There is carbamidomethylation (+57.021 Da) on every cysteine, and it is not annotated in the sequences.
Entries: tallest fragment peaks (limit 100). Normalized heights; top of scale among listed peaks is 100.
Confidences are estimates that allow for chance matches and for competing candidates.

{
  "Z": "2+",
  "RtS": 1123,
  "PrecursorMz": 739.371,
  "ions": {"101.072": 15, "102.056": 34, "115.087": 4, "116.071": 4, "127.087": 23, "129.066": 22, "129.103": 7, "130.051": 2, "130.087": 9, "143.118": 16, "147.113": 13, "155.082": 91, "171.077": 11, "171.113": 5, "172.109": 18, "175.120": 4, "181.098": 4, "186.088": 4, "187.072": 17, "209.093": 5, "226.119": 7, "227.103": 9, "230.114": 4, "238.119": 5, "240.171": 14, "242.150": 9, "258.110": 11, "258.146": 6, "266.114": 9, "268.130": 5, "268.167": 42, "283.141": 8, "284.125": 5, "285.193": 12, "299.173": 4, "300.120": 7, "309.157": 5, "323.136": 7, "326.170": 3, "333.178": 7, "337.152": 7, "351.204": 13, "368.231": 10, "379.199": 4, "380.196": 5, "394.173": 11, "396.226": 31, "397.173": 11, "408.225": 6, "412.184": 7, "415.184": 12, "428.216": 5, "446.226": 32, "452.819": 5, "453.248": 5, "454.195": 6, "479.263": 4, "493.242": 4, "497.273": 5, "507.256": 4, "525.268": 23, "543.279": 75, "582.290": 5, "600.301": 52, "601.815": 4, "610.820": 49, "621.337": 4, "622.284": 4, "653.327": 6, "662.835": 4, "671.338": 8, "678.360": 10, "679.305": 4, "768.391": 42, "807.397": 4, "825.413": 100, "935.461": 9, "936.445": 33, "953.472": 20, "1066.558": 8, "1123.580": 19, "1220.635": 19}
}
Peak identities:
- a2, 101.072
- imm(E), 102.056
- int. PG-CO, 127.087
- b2, 129.066
- y1-H2O, 129.103
- y1-NH3, 130.087
- int. GL-CO, 143.118
- y1, 147.113
- int. PG, 155.082
- int. P(+15.99)G, 171.077
- int. GL, 171.113
- int. QG, 186.088
- int. GE, 187.072
- int. EP-H2O, 209.093
- int. GPA, 226.119
- int. EP, 227.103
- a3, 230.114
- int. LQ, 242.150
- b3, 258.110
- y2-H2O, 258.146
- int. GEP-H2O, 266.114
- int. GPP(+15.99), 268.130
- int. PGL, 268.167
- int. QGP, 283.141
- int. GEP, 284.125
- int. GLQ, 299.173
- int. P(+15.99)GE, 300.120
- y3, 333.178
- b4-H2O, 337.152
- b5-H2O, 394.173
- int. PGLQ, 396.226
- int. PP(+15.99)GE, 397.173
- b5, 412.184
- y4-H2O, 428.216
- y4, 446.226
- int. PGLQG, 453.248
- int. PAGPP(+15.99)G, 493.242
- a6, 497.273
- b6-H2O, 507.256
- b6, 525.268
- y5, 543.279
- y6-H2O, 582.290
- y6, 600.301
- y13-H2O²⁺, 601.815
- y13²⁺, 610.820
- b7, 653.327
- y7, 671.338
- y8, 768.391
- b9, 807.397
- y9, 825.413
- b11, 935.461
- y10-NH3, 936.445
- y10, 953.472
- y11, 1066.558
- y12, 1123.580
- y13, 1220.635
Best match: AGEPGLQGPAGPP(+15.99)GEK
Conf.: 90%
Other candidates: n/a
Modifications: oxidation on P13
Backbone bonds with an ion: 13 of 15
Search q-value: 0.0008
From protein: Collagen alpha-1(II) chain (COL2A1, P02458)
Residues the ladder does not order: A1-G2, G14-E15

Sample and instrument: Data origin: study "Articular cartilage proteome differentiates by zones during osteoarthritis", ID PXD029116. Sample organism: Homo sapiens. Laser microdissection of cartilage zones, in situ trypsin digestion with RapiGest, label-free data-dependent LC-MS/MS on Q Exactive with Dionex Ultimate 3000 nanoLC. The sample: material: articular cartilage; extract: deep zone. Protein digestion was performed with trypsin. Which instrument? Q Exactive.